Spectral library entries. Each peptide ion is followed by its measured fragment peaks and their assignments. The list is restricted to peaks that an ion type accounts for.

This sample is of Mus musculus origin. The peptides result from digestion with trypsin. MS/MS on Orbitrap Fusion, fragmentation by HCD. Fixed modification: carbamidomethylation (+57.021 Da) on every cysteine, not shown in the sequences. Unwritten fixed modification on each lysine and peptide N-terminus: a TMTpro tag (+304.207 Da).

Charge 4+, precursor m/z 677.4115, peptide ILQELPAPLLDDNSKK
101.071 / 0.07 "immonium Q";
102.055 / 0.08 "immonium E";
305.216 / 0.18 "cleaved tag";
390.307 / 0.07 "a_1";
418.300 / 0.40 "b_1";
451.323 / 0.71 "y_1";
485.832 / 0.07 "y_3^2";
531.385 / 0.44 "b_2";
542.855 / 0.10 "y_4^2";
546.665 / 0.18 "y_9^3";
600.368 / 0.10 "y_5^2";
657.882 / 0.33 "y_6^2";
659.444 / 0.36 "b_3";
714.424 / 0.27 "y_7^2";
788.487 / 1.00 "b_4";
819.492 / 0.70 "y_9^2";
855.014 / 0.07 "y_10^2";
873.579 / 0.08 "a_5";
901.571 / 0.43 "b_5";
903.536 / 0.33 "y_11^2";
1069.665 / 0.09 "b_7"
Estimated probability: 0.99

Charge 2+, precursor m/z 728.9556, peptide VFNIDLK
305.215 / 0.51 "cleaved tag";
343.163 / 0.05 "int. NID";
376.289 / 0.51 "a_1";
404.284 / 0.83 "b_1";
451.322 / 0.55 "y_1";
551.354 / 0.27 "b_2";
564.406 / 0.87 "y_2";
665.396 / 0.65 "b_3";
679.433 / 0.50 "y_3";
720.446 / 0.12 "precursor-NH3^2";
750.486 / 0.11 "a_4";
778.481 / 0.39 "b_4";
792.517 / 0.27 "y_4";
893.507 / 1.00 "b_5";
906.559 / 0.24 "y_5";
978.591 / 0.06 "a_6";
1006.592 / 0.33 "b_6";
1053.630 / 0.55 "y_6"
Estimated probability: 0.99

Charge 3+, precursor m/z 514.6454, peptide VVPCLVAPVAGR
112.087 / 0.01 "immonium R-NH3";
141.102 / 0.02 "int. AP-CO";
143.118 / 0.02 "int. VA-CO";
158.093 / 0.05 "y_1-NH3";
169.097 / 0.04 "int. AP";
169.134 / 0.12 "int. VP-CO";
171.113 / 0.02 "int. VA";
175.119 / 0.09 "y_1";
185.165 / 0.03 "int. LV-CO";
197.129 / 0.09 "int. VP";
213.160 / 0.02 "int. LV";
215.114 / 0.02 "y_2-NH3";
230.096 / 0.09 "int. PC-CO";
232.141 / 0.02 "y_2";
250.154 / 0.13 "y_5^2";
258.091 / 0.10 "int. PC";
268.166 / 0.09 "int. VAP";
286.151 / 0.07 "y_3-NH3";
303.178 / 0.11 "y_3";
305.216 / 0.05 "cleaved tag";
325.187 / 0.02 "int. PVAG";
339.203 / 0.02 "int. APVA";
367.234 / 0.01 "int. VAPV";
371.175 / 0.04 "int. PCL";
376.289 / 0.10 "a_1";
385.220 / 0.01 "y_4-NH3";
402.247 / 0.09 "y_4";
404.284 / 0.48 "b_1";
475.358 / 0.04 "a_2";
482.273 / 0.07 "y_5-NH3";
499.300 / 0.60 "y_5";
503.353 / 1.00 "b_2";
553.311 / 0.03 "y_6-NH3";
570.337 / 0.41 "y_6";
732.442 / 0.07 "a_4";
760.437 / 0.36 "b_4";
782.491 / 0.14 "y_8";
845.527 / 0.03 "a_5";
873.522 / 0.10 "b_5";
942.519 / 0.04 "y_9";
1039.576 / 0.03 "y_10"
Estimated probability: 0.99